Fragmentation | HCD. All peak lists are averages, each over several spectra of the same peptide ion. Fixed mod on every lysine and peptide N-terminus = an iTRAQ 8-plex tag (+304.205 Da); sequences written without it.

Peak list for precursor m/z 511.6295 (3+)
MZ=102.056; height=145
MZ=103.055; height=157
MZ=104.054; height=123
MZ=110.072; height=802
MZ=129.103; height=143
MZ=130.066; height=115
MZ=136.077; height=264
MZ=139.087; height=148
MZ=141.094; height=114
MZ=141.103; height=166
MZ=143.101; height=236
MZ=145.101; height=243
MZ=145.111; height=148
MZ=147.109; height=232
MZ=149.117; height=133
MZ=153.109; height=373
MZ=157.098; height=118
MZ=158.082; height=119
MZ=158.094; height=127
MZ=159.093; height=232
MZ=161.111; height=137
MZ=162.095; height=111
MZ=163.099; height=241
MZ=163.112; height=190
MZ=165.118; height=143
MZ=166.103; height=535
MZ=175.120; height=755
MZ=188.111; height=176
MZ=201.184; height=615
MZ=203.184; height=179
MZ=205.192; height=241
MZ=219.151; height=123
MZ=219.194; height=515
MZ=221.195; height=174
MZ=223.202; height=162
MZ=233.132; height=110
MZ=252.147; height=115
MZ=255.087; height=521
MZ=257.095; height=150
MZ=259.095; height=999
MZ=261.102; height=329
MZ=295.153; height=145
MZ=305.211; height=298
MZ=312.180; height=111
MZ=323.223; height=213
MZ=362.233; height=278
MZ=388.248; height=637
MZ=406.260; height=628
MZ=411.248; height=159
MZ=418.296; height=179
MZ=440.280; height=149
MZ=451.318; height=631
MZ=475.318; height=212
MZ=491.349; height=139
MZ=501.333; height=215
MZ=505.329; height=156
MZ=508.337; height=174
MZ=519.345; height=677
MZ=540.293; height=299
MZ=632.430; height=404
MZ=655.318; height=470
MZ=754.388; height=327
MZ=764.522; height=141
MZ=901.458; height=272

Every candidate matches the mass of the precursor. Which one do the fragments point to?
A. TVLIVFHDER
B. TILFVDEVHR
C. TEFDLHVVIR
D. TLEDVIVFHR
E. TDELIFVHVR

Best fit: B
Ion matches (b and y): 3 for A, 10 for B, 2 for C, 4 for D and 3 for E.

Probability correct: 99%
Peak assignments: {"Imm-E": 102.056, "Imm-H": 110.072, "y1-NH3": 158.094, "y1": 175.120, "y2-NH3": 295.153, "whole tag": 305.211, "y2": 312.180, "b1": 406.260, "y3": 411.248, "a2": 491.349, "b2-H2O": 501.333, "b2": 519.345, "y4": 540.293, "b3": 632.430, "y5": 655.318, "y6": 754.388, "y7": 901.458}